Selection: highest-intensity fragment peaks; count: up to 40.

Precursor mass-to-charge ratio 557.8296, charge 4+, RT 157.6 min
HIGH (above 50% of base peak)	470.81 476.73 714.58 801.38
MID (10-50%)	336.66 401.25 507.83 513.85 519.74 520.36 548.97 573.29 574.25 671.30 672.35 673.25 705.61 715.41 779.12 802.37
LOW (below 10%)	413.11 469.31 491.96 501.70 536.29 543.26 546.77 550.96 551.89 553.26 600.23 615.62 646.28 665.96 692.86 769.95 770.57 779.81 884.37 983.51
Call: [+229.1629]-TELVEPTEYLVVHLK[+229.1629] [firm]
Modified residues: a TMT 6/10/11-plex tag on the N-terminus and a TMT 6/10/11-plex tag on K15; Elemental formula: C98[13C]8H172N20[15N]2O29; Intensity explained: 69%; Cleavages seen: 7 of 14; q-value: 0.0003; Taxon: Homo sapiens; Precursor neutral mass: 2227.289 Da; Order not shown by the fragments: T1-L3, L10-K15
Peak identities: 714.58 -> y10++; 476.73 -> y10+++; 801.38 -> b5; 573.29 -> b3; 672.35 -> b4; 705.61 -> y10-H2O++; 802.37 -> b5 13C; 519.74 -> y11+++; 779.12 -> y11++; 336.66 -> b4++; 574.25 -> b3 13C; 401.25 -> b5++; 673.25 -> b4 13C; 769.95 -> y11-H2O++; 550.96 -> y7++; 615.62 -> y8++; 646.28 -> b9++; 469.31 -> y6++; 665.96 -> y9++

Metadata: The sample comes from Homo sapiens. The sample was digested using trypsin. The peptide ions were fragmented by CID; the mass spectrometer was Orbitrap Fusion. Fragment masses are of low resolution, good to about 0.5 m/z.